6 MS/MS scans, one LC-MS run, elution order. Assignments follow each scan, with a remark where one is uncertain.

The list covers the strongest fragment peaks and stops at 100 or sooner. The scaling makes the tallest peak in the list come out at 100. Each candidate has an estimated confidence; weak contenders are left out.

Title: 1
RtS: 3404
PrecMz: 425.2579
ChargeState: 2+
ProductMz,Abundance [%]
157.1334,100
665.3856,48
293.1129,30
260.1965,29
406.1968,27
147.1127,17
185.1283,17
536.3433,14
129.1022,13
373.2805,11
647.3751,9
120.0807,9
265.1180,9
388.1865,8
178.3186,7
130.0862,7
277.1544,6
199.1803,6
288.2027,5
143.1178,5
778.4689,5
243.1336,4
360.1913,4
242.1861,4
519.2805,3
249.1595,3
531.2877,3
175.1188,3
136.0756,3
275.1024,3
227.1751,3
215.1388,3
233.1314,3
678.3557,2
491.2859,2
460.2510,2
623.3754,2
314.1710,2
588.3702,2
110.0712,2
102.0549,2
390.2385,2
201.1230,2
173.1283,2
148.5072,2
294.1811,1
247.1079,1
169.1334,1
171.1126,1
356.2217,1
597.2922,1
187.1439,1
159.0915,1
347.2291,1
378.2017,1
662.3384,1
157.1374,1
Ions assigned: y1 +K (147.1127), y2 +L (260.1965), y3 +L (373.2805), y4 +Y (536.3433), y5 +E (665.3856), y6 +I (778.4689), b2 +AI (185.1283), b3 +E (314.1710), y1-H2O (129.1022), y1-NH3 (130.0862), y2-H2O (242.1861), y5-H2O (647.3751), a2 (157.1334), int LL-CO (199.1803), int IE-CO (215.1388), int LL (227.1751), int IE (243.1336), int YL-CO (249.1595), int EY-CO (265.1180), int EY-H2O (275.1024), int YL (277.1544), int EY (293.1129), int IEY-H2O (388.1865), int YLL (390.2385), int IEY (406.1968), int IEYL (519.2805), E immonium (102.0549), Y immonium (136.0756)
Possible identities:
1. AIEYLLK, 95%
Mods: none | Chemical formula: C41H68N8O11 | Theoretical neutral mass: 848.5008 Da | Precursor mass error: +0.6 ppm | Matched intensity: 84% | Cleavages seen: 6 of 6 | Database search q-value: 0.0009 | Measured neutral mass: 848.501 Da

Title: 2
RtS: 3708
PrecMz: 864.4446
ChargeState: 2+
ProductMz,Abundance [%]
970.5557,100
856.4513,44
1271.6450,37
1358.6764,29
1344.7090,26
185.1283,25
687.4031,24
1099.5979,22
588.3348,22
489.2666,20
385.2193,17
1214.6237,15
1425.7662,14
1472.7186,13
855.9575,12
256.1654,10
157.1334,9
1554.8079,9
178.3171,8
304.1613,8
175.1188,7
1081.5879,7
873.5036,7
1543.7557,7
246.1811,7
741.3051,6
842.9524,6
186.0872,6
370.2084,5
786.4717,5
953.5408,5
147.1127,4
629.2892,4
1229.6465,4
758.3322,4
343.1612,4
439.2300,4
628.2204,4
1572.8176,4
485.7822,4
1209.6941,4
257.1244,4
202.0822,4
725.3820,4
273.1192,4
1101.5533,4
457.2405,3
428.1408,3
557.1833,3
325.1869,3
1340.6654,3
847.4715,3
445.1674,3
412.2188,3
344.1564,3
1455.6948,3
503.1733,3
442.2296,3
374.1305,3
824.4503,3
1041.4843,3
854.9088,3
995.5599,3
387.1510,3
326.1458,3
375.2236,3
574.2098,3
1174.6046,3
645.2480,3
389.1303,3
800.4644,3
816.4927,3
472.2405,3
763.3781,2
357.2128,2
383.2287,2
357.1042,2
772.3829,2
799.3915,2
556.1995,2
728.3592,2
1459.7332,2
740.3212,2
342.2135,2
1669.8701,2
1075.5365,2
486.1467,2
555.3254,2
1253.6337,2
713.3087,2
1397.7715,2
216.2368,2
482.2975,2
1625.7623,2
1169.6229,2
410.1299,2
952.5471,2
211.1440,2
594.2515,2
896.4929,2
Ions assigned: y1 +K (147.1127), y2 +V (246.1811), y3 +E (375.2236), y4 +N (489.2666), y5 +V (588.3348), y6 +V (687.4031), y7 +V (786.4717), y8 +S (873.5036), y9 +P (970.5557), y9++ (485.7822), y10 +E (1099.5979), y11 +D (1214.6237), y12 +G (1271.6450), y13 +S (1358.6764), y14 +N (1472.7186), y15 +A (1543.7557), y15++ (772.3829), b2 +IA (185.1283), b3 +A (256.1654), b4 +N (370.2084), b5 +S (457.2405), b7 +GD (629.2892), b8 +E (758.3322), b11 +PSV (1041.4843), y3-H2O (357.2128), y4-NH3 (472.2405), y9-H2O (952.5471), y10-H2O (1081.5879), y12-H2O (1253.6337), y13-H2O (1340.6654), y14-NH3 (1455.6948), y15-H2O++ (763.3781), y16-NH3++ (799.3915), b5-H2O (439.2300), b8-H2O (740.3212), b8-NH3 (741.3051), a2 (157.1334), a4 (342.2135), int AN (186.0872), int NS (202.0822), int AAN (257.1244), int ANS (273.1192), int VNE (343.1612), int AANS (344.1564), int NSGD (374.1305), int PSVV (383.2287), int SGDE (389.1303), int VVNE (442.2296), int PSVVV (482.2975)
Possible identities:
1. IAANSGDEPSVVVNEVK, 99%
Mods: none | Chemical formula: C73H122N20O28 | Theoretical neutral mass: 1726.8737 Da | Precursor mass error: +0.5 ppm | Matched intensity: 64% | Cleavages seen: 15 of 16 | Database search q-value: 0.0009 | Measured neutral mass: 1726.875 Da

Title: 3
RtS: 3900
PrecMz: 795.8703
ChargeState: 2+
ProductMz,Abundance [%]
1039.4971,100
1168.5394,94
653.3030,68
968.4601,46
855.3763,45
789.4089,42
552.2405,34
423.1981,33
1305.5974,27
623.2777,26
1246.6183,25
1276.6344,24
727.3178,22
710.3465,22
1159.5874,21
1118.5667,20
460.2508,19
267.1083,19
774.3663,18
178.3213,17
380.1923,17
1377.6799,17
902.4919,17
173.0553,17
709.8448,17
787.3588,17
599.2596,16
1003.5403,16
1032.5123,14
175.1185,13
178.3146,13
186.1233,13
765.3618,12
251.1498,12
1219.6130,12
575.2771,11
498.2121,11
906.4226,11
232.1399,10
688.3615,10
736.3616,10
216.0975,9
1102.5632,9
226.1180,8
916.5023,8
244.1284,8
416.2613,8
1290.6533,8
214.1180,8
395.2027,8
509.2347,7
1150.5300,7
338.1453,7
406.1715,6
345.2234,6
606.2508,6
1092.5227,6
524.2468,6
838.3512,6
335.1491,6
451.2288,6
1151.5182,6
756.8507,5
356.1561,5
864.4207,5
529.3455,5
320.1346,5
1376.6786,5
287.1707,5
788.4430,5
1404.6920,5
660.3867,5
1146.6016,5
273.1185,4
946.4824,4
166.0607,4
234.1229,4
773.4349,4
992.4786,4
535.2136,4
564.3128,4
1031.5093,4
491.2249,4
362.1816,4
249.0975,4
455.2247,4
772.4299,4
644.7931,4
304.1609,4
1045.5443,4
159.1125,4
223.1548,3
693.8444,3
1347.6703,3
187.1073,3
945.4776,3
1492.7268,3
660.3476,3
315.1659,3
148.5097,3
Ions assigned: y1 +R (175.1185), y2 +C[Carbamidomethyl] (335.1491), y3 +Y (498.2121), y4 +T (599.2596), y5 +Q (727.3178), y6 +Q (855.3763), y7 +L (968.4601), y8 +A (1039.4971), y9 +E (1168.5394), y10 +H (1305.5974), y10++ (653.3030), y11++ +I (709.8448), b1 +[Carbamyl]-E (173.0553), b3 +IH (423.1981), b4 +E (552.2405), b5 +A (623.2777), b6 +L (736.3616), b7 +Q (864.4207), b8 +Q (992.4786), y6-NH3 (838.3512), y9-H2O (1150.5300), y9-NH3 (1151.5182), y10-NH3++ (644.7931), a3 (395.2027), a4 (524.2468), prec-NH3++ (787.3588), int IH-CO (223.1548), int HE-H2O (249.0975), int IH (251.1498), int HE (267.1083), int HEA-H2O (320.1346), int HEA (338.1453), int IHE-H2O (362.1816), int IHE (380.1923), int IHEA (451.2288), y11++ isotope (710.3465)
Possible identities:
1. [Carbamyl]-EIHEALQQTYC[Carbamidomethyl]R, 90%
Mods: carbamylation on the N-terminus and carbamidomethylation on C11 | Chemical formula: C66H103N21O23S | Theoretical neutral mass: 1589.7256 Da | Precursor mass error: +0.3 ppm | Matched intensity: 57% | Cleavages seen: 11 of 11 | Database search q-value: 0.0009 | Measured neutral mass: 1589.726 Da

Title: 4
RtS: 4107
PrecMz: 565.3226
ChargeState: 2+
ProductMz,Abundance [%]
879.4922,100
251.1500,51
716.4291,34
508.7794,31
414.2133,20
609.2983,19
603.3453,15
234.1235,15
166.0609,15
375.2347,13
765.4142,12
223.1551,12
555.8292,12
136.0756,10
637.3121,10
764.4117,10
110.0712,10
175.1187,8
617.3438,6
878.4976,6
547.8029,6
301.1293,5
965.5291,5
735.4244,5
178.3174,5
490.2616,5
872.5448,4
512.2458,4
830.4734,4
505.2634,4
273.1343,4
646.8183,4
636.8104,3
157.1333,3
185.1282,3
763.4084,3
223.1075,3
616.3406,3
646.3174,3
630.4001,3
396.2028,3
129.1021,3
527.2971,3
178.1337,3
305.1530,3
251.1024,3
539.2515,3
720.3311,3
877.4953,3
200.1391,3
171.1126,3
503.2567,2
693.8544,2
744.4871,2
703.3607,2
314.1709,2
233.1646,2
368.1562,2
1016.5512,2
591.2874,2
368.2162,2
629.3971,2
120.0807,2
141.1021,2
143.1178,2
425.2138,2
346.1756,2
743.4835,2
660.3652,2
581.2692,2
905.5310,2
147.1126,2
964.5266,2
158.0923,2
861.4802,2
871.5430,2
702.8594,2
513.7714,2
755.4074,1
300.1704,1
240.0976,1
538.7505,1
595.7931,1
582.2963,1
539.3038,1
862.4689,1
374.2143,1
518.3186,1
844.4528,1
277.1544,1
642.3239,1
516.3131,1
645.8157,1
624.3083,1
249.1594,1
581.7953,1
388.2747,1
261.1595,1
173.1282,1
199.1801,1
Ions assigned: y1 +R (175.1187), y3 +LS (375.2347), y4 +D (490.2616), y5 +L (603.3453), y6 +L (716.4291), y7 +Y (879.4922), y8 +H (1016.5512), y8++ (508.7794), b2 +LH (251.1500), b3 +Y (414.2133), b4 +L (527.2971), b6 +LD (755.4074), y1-NH3 (158.0923), y7-H2O (861.4802), y7-NH3 (862.4689), b3-H2O (396.2028), a2 (223.1551), int YL-CO (249.1594), int HY-CO (273.1343), int YL (277.1544), int HY (301.1293), int YLLD (505.2634), H immonium (110.0712), Y immonium (136.0756)
Possible identities:
1. LHYLLDLSR, 99%
Mods: none | Chemical formula: C52H84N14O14 | Theoretical neutral mass: 1128.6291 Da | Precursor mass error: +1.3 ppm | Matched intensity: 57% | Cleavages seen: 7 of 8 | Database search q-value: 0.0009 | Measured neutral mass: 1128.631 Da

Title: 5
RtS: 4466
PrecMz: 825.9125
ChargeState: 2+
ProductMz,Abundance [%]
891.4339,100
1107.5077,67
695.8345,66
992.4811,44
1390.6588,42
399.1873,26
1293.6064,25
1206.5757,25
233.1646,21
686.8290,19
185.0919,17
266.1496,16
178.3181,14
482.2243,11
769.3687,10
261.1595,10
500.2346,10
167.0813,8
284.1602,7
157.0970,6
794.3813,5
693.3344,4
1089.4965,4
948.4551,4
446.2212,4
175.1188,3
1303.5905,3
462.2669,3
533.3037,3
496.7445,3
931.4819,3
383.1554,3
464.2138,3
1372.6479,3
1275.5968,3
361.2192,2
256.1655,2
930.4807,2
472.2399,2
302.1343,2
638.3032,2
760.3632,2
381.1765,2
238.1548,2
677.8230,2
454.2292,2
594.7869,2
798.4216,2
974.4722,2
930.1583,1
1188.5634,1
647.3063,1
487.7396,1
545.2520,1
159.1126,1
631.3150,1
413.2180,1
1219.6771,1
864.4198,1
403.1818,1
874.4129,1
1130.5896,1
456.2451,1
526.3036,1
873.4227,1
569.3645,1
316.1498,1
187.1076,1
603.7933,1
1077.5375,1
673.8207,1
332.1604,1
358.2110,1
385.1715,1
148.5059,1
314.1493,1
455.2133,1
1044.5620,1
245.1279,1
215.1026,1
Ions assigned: y1 +R (175.1188), y3 +SV (361.2192), y4 +T (462.2669), y5 +A (533.3037), y6 +C[Carbamidomethyl] (693.3344), y7 +T (794.3813), y8 +P (891.4339), y8++ (446.2212), y9 +T (992.4811), y9++ (496.7445), y10 +D (1107.5077), y11 +V (1206.5757), y11++ (603.7933), y12 +S (1293.6064), y12++ (647.3063), y13 +P (1390.6588), y13++ (695.8345), y14++ +F (769.3687), b2 +IF (261.1595), b3 +P (358.2110), y8-H2O (873.4227), y8-NH3 (874.4129), y9-H2O (974.4722), y9-H2O++ (487.7396), y10-H2O (1089.4965), y10-H2O++ (545.2520), y11-H2O (1188.5634), y11-H2O++ (594.7869), y12-H2O (1275.5968), y12-H2O++ (638.3032), y13-H2O (1372.6479), y13-H2O++ (686.8290), y14-H2O++ (760.3632), b5-H2O (526.3036), a2 (233.1646), int PS-CO (157.0970), int SV-CO (159.1126), int PS-H2O (167.0813), int PS (185.0919), int SV (187.1076), int VD (215.1026), int FP (245.1279), int PSV-H2O (266.1496), int PSV (284.1602), int SVD (302.1343), int FPS-H2O (314.1493), int VDT (316.1498), int FPS (332.1604), int PSVD (399.1873), int SVDT (403.1818), int PSVDT (500.2346)
Possible identities:
1. IFPSVDTPTC[Carbamidomethyl]ATSVR, 99%
Mods: carbamidomethylation on C10 | Chemical formula: C71H115N19O24S | Theoretical neutral mass: 1649.8083 Da | Precursor mass error: +1.3 ppm | Matched intensity: 89% | Cleavages seen: 13 of 14 | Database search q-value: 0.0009 | Measured neutral mass: 1649.810 Da

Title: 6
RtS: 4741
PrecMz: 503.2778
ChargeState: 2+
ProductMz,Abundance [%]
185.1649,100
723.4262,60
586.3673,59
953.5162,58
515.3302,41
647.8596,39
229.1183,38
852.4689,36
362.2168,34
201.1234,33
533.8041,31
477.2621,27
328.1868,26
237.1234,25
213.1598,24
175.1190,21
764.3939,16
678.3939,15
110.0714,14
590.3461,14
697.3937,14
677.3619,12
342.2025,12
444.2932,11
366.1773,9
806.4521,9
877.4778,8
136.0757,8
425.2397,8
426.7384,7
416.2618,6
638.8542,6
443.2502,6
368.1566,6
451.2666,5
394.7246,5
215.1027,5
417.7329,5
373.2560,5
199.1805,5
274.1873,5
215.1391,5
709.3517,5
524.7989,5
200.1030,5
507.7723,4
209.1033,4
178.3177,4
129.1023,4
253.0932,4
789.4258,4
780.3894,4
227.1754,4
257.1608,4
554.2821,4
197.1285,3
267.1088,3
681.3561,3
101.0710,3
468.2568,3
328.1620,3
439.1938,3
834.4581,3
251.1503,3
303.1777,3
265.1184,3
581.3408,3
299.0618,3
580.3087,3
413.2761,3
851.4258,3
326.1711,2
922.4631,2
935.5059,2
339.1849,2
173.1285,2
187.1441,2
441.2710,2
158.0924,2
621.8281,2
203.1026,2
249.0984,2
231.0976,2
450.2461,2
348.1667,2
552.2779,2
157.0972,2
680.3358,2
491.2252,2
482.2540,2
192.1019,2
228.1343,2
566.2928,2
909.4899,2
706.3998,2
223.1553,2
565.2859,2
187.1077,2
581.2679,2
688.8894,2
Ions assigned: y1 +R (175.1190), y2 +Q (303.1777), y3 +L (416.2618), y4 +V (515.3302), y5 +Y (678.3939), y6 +Q (806.4521), b2 +[Carbamyl]-GV (200.1030), b3 +Q (328.1620), b4 +Y (491.2252), y1-NH3 (158.0924), y6-NH3 (789.4258), Q immonium (101.0710), Y immonium (136.0757)
Possible identities:
1. [Carbamyl]-GVQYVLQR, 35%
Measured neutral mass: 1004.541 Da

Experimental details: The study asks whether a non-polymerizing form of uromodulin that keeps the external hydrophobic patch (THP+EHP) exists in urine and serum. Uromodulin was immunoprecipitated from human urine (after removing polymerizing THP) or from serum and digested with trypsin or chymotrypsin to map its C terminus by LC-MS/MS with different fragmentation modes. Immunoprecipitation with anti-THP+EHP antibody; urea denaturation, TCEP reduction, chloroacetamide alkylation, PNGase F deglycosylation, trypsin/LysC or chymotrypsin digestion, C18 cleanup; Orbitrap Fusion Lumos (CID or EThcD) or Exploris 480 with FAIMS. Sample conditions: organism: Homo sapiens; method: Orbitrap Fusion Lumos, trypsin digest, EThcD. Digestion enzyme: trypsin. The fragments were produced by HCD.